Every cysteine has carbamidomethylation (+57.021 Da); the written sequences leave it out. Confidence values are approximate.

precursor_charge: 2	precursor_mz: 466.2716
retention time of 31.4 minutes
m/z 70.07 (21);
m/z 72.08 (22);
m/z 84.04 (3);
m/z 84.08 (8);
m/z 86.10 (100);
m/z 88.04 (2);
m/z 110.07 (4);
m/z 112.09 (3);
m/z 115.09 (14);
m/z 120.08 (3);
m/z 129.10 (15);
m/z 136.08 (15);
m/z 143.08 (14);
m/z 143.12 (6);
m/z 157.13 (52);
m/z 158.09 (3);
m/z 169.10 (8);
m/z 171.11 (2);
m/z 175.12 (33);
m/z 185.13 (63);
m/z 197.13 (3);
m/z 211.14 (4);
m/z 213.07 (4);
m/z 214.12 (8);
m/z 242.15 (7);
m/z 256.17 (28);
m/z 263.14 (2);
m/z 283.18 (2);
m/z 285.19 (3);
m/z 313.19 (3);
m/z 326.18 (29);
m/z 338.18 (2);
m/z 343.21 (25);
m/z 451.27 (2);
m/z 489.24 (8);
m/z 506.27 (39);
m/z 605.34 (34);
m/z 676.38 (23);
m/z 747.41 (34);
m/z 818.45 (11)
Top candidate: LAAAVYPAR
Confidence: near certain, 99%
Precursor mass error: -0.1 ppm; Stretches of unproven order: P7-A8
Peak labels:
m/z 70.07 (21) <P immonium>;
m/z 72.08 (22) <V immonium>;
m/z 84.04 (3) <n/a>;
m/z 84.08 (8) <n/a>;
m/z 86.10 (100) <L/I immonium>;
m/z 88.04 (2) <n/a>;
m/z 110.07 (4) <n/a>;
m/z 112.09 (3) <R-NH3 immonium>;
m/z 115.09 (14) <int. AA-CO>;
m/z 120.08 (3) <n/a>;
m/z 129.10 (15) <n/a>;
m/z 136.08 (15) <Y immonium>;
m/z 143.08 (14) <int. AA>;
m/z 143.12 (6) <int. AV-CO>;
m/z 157.13 (52) <a2>;
m/z 158.09 (3) <y1-NH3>;
m/z 169.10 (8) <int. PA>;
m/z 171.11 (2) <int. AV>;
m/z 175.12 (33) <y1>;
m/z 185.13 (63) <b2>;
m/z 197.13 (3) <n/a>;
m/z 211.14 (4) <n/a>;
m/z 213.07 (4) <n/a>;
m/z 214.12 (8) <int. AAA>;
m/z 242.15 (7) <int. AAV>;
m/z 256.17 (28) <b3>;
m/z 263.14 (2) <int. VY>;
m/z 283.18 (2) <n/a>;
m/z 285.19 (3) <n/a>;
m/z 313.19 (3) <int. AAAV>;
m/z 326.18 (29) <y3-NH3>;
m/z 338.18 (2) <n/a>;
m/z 343.21 (25) <y3>;
m/z 451.27 (2) <n/a>;
m/z 489.24 (8) <y4-NH3>;
m/z 506.27 (39) <y4>;
m/z 605.34 (34) <y5>;
m/z 676.38 (23) <y6>;
m/z 747.41 (34) <y7>;
m/z 818.45 (11) <y8>

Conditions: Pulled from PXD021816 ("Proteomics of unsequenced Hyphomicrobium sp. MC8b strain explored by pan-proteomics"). The origin of the sample is Hyphomicrobium sp. MC8b. Recorded for this sample: strain: MC8b; material: cells; medium: mineral minimal medium; time: exponential phase; genome: PRJEB40967. The protease here was trypsin. Instrument = Q Exactive HF.